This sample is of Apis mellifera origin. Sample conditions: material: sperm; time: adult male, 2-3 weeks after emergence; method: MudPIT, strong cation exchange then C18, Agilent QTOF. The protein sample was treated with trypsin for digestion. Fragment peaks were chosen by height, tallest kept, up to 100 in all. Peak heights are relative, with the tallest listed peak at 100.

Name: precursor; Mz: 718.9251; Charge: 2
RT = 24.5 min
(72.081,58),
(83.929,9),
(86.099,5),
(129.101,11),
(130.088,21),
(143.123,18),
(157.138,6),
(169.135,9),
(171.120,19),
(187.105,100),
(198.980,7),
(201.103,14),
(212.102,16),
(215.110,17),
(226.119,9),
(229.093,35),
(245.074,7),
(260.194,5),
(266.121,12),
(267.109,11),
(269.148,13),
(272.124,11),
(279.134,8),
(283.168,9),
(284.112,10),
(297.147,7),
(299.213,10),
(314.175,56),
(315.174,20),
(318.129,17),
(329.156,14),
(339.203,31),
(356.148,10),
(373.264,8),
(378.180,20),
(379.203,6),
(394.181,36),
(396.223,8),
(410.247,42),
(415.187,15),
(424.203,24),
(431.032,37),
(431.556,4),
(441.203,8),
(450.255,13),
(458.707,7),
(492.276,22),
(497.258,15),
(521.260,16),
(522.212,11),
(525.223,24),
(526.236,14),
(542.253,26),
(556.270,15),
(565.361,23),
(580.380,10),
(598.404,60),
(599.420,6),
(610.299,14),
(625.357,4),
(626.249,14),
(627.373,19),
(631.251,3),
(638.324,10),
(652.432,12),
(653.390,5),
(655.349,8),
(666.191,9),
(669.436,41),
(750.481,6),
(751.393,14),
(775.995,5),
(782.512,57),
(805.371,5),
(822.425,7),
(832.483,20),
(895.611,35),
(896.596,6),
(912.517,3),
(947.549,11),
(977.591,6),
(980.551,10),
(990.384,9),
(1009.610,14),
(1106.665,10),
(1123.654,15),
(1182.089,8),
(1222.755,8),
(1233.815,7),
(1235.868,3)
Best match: DVVNNIIAPQLLK (99%)
Bond coverage: 8 of 12; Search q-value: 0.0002; Protein's organism: Apis mellifera; Observed mass: 1435.836 Da; Cleavage: one end was not made by the enzyme
Assigned peaks: a2 at 187.105, y5 at 598.404, immonium V at 72.081, y7 at 782.512, b3 at 314.175, internal IAPQ at 410.247, y6 at 669.436, internal NN at 229.093, y8 at 895.611, internal PQL at 339.203, b5 at 542.253, b5-NH3 at 525.223, y1-NH3 at 130.088, b3+i at 315.174, b2 at 215.110, y10 at 1123.654, y9 at 1009.610, internal NN-CO at 201.103, b7-NH3 at 751.393, y6-NH3 at 652.432, y1-H2O at 129.101, b6-NH3 at 638.324, y10-NH3 at 1106.665, internal PQ at 226.119, b6 at 655.349, y11 at 1222.755, b8-NH3 at 822.425, immonium L/I at 86.099, y2 at 260.194